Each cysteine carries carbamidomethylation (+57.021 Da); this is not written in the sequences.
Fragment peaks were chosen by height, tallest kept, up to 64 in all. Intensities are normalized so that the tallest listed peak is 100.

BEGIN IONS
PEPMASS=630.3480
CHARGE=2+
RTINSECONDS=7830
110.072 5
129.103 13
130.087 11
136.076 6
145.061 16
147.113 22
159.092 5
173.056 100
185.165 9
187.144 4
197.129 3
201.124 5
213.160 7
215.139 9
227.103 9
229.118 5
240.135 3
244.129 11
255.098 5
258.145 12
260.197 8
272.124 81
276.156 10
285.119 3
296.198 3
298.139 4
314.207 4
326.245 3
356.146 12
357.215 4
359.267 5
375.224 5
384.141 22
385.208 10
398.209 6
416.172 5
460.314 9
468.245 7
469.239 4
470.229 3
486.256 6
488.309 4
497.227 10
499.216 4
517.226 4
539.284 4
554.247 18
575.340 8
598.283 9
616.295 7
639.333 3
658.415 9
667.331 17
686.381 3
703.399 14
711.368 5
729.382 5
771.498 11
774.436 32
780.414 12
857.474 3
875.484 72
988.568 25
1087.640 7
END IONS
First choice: (carb)-EVITAQDTVIK
Est. probability: 0.99
Mods: carbamylation on the N-terminus | Residues whose order the peaks leave open: none
Peak assignments: y_1-H2O 129.103; y_1-NH3 130.087; a_1 145.061; y_1 147.113; b_1 173.056; internal VI-CO 185.165; internal IT-CO 187.144; internal IT-H2O 197.129; internal TV 201.124; internal VI 213.160; internal IT 215.139; a_2 244.129; y_2 260.197; b_2 272.124; internal VIT-H2O 296.198; internal VIT 314.207; a_3 357.215; y_3 359.267; b_3 385.208; y_4 460.314; b_4-H2O 468.245; b_4 486.256; b_5-H2O 539.284; y_5 575.340; y_6 703.399; y_7 774.436; y_8-H2O 857.474; y_8 875.484; y_9 988.568; y_10 1087.640

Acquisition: The sample under study is from Homo sapiens. The sample: strain: HEK293T; material: cells; method: Q Exactive, data-dependent MS/MS. Digestion protease: trypsin. Fragmentation mode: HCD.